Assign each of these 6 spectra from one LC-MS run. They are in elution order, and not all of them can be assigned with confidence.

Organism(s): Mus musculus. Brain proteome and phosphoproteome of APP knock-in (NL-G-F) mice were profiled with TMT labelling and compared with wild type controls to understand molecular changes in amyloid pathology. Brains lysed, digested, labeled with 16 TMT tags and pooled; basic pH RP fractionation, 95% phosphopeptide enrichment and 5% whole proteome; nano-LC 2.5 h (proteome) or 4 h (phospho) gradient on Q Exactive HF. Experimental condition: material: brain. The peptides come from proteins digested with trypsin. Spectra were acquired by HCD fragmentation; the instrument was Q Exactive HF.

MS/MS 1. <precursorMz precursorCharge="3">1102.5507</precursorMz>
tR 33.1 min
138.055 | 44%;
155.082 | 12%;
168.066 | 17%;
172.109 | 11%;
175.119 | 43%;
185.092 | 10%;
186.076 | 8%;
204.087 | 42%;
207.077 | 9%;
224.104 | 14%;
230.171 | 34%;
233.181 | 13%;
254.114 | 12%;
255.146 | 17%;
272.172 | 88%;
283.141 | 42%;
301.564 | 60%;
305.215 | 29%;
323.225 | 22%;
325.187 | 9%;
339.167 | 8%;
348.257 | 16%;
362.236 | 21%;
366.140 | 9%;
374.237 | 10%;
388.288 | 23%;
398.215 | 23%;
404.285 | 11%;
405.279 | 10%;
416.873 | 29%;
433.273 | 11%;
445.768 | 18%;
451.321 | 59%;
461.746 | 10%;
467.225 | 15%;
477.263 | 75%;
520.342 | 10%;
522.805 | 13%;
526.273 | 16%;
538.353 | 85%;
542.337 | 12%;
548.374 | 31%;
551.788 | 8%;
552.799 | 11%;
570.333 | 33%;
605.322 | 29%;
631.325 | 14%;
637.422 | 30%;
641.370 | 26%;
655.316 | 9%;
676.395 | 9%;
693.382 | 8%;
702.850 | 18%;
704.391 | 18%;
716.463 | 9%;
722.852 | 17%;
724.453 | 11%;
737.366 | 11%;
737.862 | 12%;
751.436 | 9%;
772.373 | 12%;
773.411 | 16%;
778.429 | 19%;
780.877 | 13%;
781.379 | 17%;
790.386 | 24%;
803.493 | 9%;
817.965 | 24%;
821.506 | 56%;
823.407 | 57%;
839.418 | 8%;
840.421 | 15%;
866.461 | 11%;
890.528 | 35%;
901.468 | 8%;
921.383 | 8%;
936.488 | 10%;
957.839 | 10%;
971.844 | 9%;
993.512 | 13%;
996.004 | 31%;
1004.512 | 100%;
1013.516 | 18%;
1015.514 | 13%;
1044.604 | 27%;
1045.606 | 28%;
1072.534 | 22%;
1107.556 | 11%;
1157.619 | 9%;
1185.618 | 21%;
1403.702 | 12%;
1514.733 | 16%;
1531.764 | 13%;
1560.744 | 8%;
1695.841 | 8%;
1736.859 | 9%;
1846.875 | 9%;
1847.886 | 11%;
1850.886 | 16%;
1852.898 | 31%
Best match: (tmtpro)-GAHAHSGPTSAGSSSVPSPGQPGS(ph)PSVSK(tmtpro) picked at isotope +2
P(correct): 70%
Runners-up: (tmtpro)-GAHAHSGPT(ph)SAGSSSVPSPGQPGSPSVSK(tmtpro) picked at isotope +2 (15%)
Protein's organism: Mus musculus
Fragment matches under the best match: y2 = 538.353 | y1 = 451.321 | y5 = 821.506 | int(PGQ) = 283.141 | y6-H3PO4 = 890.528 | b3 = 570.333 | y3 = 637.422 | intact tag = 305.215 | y8-H3PO4 13C = 1045.606 | y8-H3PO4 = 1044.604 | b4 = 641.370 | b21-H2O^2 = 1072.534 | b1 = 362.236 | b5 = 778.429 | y6-H3PO4^2 = 445.768 | b13-H2O^2 = 702.850 | int(PSPGQ) = 467.225 | y8-H3PO4^2 = 522.805 | a3 = 542.337 | b2 = 433.273 | y4 = 724.453 | y2-H2O = 520.342 | b7^2 = 461.746 | a2 = 405.279 | y5-H2O = 803.493 | int(PSPG) = 339.167 | b16 = 1695.841 | b16-H2O^2 = 839.418 | b9-H2O^2 = 551.788

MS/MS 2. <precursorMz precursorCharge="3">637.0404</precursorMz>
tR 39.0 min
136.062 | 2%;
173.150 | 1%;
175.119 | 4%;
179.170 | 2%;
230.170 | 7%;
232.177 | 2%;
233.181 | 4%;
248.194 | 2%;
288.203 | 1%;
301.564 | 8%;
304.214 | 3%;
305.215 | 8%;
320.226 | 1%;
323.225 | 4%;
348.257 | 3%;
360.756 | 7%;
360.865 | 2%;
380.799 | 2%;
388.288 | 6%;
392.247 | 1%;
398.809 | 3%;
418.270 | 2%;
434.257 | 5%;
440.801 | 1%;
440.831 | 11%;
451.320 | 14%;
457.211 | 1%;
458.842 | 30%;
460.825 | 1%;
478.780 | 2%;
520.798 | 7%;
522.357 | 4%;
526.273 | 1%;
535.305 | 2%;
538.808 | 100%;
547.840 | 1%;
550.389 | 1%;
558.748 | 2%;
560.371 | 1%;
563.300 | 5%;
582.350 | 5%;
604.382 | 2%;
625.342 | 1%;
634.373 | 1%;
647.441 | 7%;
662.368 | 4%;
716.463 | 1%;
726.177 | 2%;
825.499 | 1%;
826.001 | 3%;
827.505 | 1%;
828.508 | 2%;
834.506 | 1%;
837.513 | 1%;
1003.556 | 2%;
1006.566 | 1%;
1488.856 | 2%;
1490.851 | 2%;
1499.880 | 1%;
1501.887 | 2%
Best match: (tmtpro)-EEVK(tmtpro)S(ph)PVK(tmtpro) picked at isotope +1
P(correct): 99%
Chemical formula: C64[13C]21H146N13[15N]6O26P
Explained intensity: 18%
Bond coverage: 7 of 7
Protein's organism: Mus musculus
Order taken from the database: none
Fragment matches: y1 = 451.320 | intact tag = 305.215 | y3 = 647.441 | b2 = 563.300 | b5-H3PO4^2 = 582.350 | b1 = 434.257 | b3 = 662.368 | a2 = 535.305 | b4^2 = 547.840 | y4-H3PO4 = 716.463 | a3 = 634.373 | y2 = 550.389

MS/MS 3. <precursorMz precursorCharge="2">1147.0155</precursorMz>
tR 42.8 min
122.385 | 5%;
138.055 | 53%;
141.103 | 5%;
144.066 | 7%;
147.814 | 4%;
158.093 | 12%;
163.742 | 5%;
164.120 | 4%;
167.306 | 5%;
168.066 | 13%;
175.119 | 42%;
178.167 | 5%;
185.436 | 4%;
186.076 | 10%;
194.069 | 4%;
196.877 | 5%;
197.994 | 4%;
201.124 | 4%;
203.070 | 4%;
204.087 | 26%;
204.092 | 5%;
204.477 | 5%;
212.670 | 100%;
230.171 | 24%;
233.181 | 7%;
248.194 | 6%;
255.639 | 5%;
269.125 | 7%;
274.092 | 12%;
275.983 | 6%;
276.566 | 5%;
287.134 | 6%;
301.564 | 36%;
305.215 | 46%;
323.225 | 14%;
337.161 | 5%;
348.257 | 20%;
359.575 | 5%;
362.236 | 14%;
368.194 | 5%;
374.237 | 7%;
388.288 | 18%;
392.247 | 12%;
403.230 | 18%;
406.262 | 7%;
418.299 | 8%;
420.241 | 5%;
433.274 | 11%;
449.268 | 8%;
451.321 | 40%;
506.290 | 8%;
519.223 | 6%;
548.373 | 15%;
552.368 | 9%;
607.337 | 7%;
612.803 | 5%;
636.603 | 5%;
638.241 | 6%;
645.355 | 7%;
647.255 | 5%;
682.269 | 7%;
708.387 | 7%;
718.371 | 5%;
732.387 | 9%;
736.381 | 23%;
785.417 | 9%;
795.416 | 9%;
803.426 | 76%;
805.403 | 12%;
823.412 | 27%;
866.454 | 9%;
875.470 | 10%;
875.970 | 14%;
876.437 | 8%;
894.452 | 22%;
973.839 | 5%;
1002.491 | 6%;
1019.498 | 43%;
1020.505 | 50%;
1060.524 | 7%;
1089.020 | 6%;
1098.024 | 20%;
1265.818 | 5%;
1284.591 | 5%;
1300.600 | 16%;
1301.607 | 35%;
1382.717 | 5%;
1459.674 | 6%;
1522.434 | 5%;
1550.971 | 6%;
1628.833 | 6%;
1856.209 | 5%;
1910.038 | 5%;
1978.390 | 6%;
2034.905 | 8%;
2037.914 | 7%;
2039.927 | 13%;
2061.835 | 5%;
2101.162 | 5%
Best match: (tmtpro)-GSGTESAPS(ph)DTDASLEVER picked at isotope +1
P(correct): 98%
Chemical formula: C83[13C]7H148N23[15N]2O42P
Explained intensity: 41%
Bond coverage: 13 of 18
Protein's organism: Mus musculus
Order taken from the database: P8-D10, T11-D12, L15-E16, V17-E18
Fragment matches: y7 = 803.426 | y9 13C = 1020.505 | intact tag = 305.215 | y9 = 1019.498 | y1 = 175.119 | y12-H3PO4 13C = 1301.607 | b6 = 823.412 | b5 = 736.381 | b7 = 894.452 | y3 = 403.230 | y12-H3PO4 = 1300.600 | b1 = 362.236 | y1-NH3 = 158.093 | b6-H2O = 805.403 | y7-H2O = 785.417 | y6 = 732.387 | a6 = 795.416 | a7 = 866.454 | b7-H2O = 876.437 | b2 = 449.268 | b3 = 506.290 | b4 = 607.337 | a5 = 708.387 | y5 = 645.355 | b9-H3PO4 = 1060.524 | y2-NH3 = 287.134 | b5-H2O = 718.371

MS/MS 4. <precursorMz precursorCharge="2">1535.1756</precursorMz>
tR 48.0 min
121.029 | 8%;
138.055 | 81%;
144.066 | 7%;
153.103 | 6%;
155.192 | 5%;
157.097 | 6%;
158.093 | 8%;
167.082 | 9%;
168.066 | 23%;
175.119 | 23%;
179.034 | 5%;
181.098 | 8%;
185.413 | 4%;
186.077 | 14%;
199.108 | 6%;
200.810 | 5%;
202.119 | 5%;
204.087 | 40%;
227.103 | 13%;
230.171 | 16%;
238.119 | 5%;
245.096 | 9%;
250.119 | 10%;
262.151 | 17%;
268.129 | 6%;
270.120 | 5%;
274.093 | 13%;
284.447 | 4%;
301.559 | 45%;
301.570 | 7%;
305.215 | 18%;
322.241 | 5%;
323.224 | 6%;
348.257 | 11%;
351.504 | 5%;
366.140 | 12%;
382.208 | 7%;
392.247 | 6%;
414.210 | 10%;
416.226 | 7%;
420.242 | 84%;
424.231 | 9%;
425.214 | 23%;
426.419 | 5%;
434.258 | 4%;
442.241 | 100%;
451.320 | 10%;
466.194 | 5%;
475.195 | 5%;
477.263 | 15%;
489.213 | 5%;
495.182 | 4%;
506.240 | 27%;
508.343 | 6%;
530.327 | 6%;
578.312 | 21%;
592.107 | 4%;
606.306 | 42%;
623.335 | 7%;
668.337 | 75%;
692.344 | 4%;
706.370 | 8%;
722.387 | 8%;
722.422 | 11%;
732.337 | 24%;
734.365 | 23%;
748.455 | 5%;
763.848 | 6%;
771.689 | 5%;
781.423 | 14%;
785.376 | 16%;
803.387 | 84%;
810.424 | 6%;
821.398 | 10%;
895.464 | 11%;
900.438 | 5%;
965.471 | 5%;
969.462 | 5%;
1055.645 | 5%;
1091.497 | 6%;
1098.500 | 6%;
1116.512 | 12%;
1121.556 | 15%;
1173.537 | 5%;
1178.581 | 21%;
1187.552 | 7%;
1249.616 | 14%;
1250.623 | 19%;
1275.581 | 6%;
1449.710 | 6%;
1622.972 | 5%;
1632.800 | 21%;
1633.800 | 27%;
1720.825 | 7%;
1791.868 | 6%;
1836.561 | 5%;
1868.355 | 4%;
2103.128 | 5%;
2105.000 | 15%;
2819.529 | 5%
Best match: (tmtpro)-DGEQSPS(ph)EASPSAQAGPENIPEPM(ox)SR picked at isotope +1
P(correct): 40%
Runners-up: (tmtpro)-DGEQSPS(ph)EASPSAQAGPEN(deam)IPEPM(ox)SR (15%); (tmtpro)-DGEQS(ph)PSEASPSAQAGPENIPEPM(ox)SR picked at isotope +1 (15%); (tmtpro)-DGEQSPS(ph)EASPSAQ(deam)AGPENIPEPM(ox)SR (5%)
Fragment matches under the best match: y4-CH4SO = 442.241 | b5-H2O = 803.387 | b1 = 420.242 | y6-CH4SO = 668.337 | b3 = 606.306 | y4 = 506.240 | y16-CH4SO 13C = 1633.800 | y6 = 732.337 | b4 = 734.365 | y1 = 175.119 | y11-CH4SO = 1178.581 | y16-CH4SO = 1632.800 | a3 = 578.312 | y12-CH4SO 13C = 1250.623 | intact tag = 305.215 | y2 = 262.151 | b2 = 477.263 | y10-CH4SO = 1121.556 | y7-CH4SO = 781.423 | y12-CH4SO = 1249.616 | b8-H3PO4 = 1116.512 | y8-CH4SO = 895.464 | b5 = 821.398 | y1-NH3 = 158.093 | a4 = 706.370 | b9-H3PO4 = 1187.552 | a1 = 392.247 | b6-H2O = 900.438 | y4-NH3 = 489.213

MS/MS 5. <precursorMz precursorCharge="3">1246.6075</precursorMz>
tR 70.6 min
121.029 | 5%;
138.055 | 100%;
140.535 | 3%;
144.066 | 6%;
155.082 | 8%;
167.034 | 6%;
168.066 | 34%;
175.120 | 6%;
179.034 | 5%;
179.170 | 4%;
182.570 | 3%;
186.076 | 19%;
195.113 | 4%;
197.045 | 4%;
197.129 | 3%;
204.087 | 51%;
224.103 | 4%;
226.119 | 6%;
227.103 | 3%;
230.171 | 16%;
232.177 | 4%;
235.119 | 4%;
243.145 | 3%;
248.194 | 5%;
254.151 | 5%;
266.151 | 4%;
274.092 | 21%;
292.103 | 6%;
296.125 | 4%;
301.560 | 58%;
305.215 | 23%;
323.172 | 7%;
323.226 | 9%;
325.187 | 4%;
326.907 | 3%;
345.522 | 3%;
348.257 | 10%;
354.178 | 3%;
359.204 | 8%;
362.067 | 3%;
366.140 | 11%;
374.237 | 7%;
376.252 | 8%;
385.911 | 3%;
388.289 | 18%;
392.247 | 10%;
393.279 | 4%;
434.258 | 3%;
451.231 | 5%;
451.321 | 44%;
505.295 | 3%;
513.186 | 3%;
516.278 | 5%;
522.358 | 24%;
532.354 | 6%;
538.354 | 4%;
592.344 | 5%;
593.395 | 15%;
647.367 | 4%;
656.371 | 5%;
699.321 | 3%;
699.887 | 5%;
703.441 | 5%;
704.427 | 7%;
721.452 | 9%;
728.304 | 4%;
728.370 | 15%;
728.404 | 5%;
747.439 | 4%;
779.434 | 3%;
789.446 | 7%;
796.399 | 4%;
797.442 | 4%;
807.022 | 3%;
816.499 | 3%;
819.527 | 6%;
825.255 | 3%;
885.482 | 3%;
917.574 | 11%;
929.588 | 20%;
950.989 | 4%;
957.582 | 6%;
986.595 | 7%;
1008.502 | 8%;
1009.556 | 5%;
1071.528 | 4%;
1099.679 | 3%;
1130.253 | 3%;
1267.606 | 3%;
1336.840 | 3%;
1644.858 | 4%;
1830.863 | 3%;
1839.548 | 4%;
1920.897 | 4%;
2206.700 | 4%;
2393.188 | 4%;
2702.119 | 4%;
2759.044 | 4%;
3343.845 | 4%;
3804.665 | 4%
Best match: (tmtpro)-ARPSQLPEQSSSAQQNGSVS(ph)DIS(ph)PVQAAK(tmtpro) picked at isotope +2
P(correct): 40%
Runners-up: (tmtpro)-ARPSQLPEQSSSAQQNGS(ph)VSDIS(ph)PVQAAK(tmtpro) picked at isotope +2 (25%); (tmtpro)-ARPSQLPEQSSS(ph)AQQNGSVSDIS(ph)PVQAAK(tmtpro) picked at isotope +2 (10%); (tmtpro)-ARPSQLPEQSS(ph)SAQQNGSVSDIS(ph)PVQAAK(tmtpro) picked at isotope +2 (10%)
Protein's organism: Mus musculus
Fragment matches under the best match: y1 = 451.321 | y2 = 522.358 | intact tag = 305.215 | a6 = 929.588 | y3 = 593.395 | y6 = 917.574 | a1 = 348.257 | y4 = 721.452 | b1 = 376.252 | y4-NH3 = 704.427 | y7-H3PO4 = 986.595 | b2 = 532.354 | b6 = 957.582 | y4-H2O = 703.441 | b8^2 = 592.344 | b10^2 = 699.887 | b9^2 = 656.371 | b9-H2O^2 = 647.367 | y8-H3PO4 = 1099.679

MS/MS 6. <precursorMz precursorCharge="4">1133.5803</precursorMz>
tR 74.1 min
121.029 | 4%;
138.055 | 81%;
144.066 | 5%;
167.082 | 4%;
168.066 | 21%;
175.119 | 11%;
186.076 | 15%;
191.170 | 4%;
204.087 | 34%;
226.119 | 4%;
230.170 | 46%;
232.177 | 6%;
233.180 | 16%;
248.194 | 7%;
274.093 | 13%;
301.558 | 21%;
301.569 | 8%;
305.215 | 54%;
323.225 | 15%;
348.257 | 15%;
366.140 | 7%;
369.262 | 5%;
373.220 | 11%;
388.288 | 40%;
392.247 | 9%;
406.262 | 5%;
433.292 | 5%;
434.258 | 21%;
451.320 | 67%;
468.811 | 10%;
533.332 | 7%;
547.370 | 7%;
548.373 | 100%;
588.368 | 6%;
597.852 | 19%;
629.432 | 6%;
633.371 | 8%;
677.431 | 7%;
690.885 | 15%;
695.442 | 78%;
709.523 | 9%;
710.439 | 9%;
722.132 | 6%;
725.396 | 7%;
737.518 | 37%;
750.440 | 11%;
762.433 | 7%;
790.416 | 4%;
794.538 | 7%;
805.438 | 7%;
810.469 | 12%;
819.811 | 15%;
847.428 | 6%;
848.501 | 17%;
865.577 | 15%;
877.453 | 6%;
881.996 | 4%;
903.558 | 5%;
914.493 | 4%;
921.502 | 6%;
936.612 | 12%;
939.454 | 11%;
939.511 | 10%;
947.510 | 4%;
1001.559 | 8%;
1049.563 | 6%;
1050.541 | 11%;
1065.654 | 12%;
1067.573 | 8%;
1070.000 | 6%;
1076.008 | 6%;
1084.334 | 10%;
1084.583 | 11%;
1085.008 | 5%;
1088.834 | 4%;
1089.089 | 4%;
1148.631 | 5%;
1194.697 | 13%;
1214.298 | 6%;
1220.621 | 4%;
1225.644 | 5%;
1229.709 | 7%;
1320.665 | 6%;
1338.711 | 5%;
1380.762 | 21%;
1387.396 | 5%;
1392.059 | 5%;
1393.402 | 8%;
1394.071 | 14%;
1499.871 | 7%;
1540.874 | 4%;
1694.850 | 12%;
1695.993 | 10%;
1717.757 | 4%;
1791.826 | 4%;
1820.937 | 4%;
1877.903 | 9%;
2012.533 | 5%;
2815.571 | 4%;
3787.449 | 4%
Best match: (tmtpro)-K(tmtpro)GAAEEADS(ph)EDS(ph)DAEEK(tmtpro)PVK(tmtpro)QEDFPK(tmtpro) picked at isotope +1
P(correct): 99%
Chemical formula: C159[13C]35H312N36[15N]10O71P2
Explained intensity: 50%
Bond coverage: 18 of 25
Protein's organism: Mus musculus
Order taken from the database: S9-D11, S12-D13, A14-K17, P18-V19
Fragment matches: y2 = 548.373 | y3 = 695.442 | y1 = 451.320 | intact tag = 305.215 | b1 = 737.518 | b8 = 1380.762 | b6^2 = 597.852 | y9^2 = 848.501 | b8^2 = 690.885 | b3 = 865.577 | y13^3 = 819.811 | b6 = 1194.697 | y4 = 810.469 | b4 = 936.612 | b5 = 1065.654 | y6-NH3 = 1050.541 | y7^2 = 750.440 | b4^2 = 468.811 | y9 = 1695.993 | y5 = 939.511 | a1 = 709.523 | y6 = 1067.573 | int(PVK(tmtpro)QED) = 1001.559 | b7^2 = 633.371 | b2 = 794.538 | b5^2 = 533.332 | int(K(tmtpro)QED) = 805.438 | y3-H2O = 677.431 | y7 = 1499.871 | b9-H3PO4^2 = 725.396 | int(AEEK(tmtpro)) = 762.433 | int(K(tmtpro)PV) = 629.432 | b11-H3PO4^2 = 847.428 | y5-H2O = 921.502 | y6-H2O = 1049.563 | b1^2 = 369.262 | b3^2 = 433.292 | b11 = 1791.826